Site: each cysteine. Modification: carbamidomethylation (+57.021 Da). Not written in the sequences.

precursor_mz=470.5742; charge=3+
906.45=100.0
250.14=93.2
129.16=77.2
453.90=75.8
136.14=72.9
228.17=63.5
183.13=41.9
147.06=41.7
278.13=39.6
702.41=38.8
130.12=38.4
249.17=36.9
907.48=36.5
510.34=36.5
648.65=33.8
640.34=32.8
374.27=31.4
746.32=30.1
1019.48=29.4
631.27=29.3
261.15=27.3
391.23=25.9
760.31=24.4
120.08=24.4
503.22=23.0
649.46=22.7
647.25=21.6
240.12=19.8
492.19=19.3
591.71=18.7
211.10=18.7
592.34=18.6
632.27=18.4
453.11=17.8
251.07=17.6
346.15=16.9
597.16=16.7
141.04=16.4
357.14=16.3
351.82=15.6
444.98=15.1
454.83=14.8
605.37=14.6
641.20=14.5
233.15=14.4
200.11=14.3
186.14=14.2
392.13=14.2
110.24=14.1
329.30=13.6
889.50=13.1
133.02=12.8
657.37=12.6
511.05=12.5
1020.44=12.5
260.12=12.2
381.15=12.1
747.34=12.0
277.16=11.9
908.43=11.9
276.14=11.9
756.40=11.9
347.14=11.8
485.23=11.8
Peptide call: INYICDKENIK
ID confidence: 99%
Modified residues: only the fixed ones
Molecular formula: C61H100N16O20S
Mass error: -0.9 ppm
Bonds covered: 10 of 10
Residues whose order the peaks leave open: none
Peak labels: 147.06 y1 | 260.12 y2 | 374.27 y3 | 503.22 y4 | 631.27 y5 | 746.32 y6 | 906.45 y7 | 453.90 y7++ | 1019.48 y8 | 510.34 y8++ | 591.71 y9++ | 648.65 y10++ | 228.17 b2 | 391.23 b3 | 129.16 y1-H2O | 485.23 y4-H2O | 381.15 b6-H2O++ | 200.11 a2 | 211.10 b2-NH3 or y5+++ | 136.14 imm(Y) | 747.34 y6 isotope | 907.48 y7 isotope | 1020.44 y8 isotope

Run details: The sample was obtained from Plasmodium berghei anka. The sample: strain: ANKA. Low-resolution MS/MS; allow 0.5 m/z on fragment masses.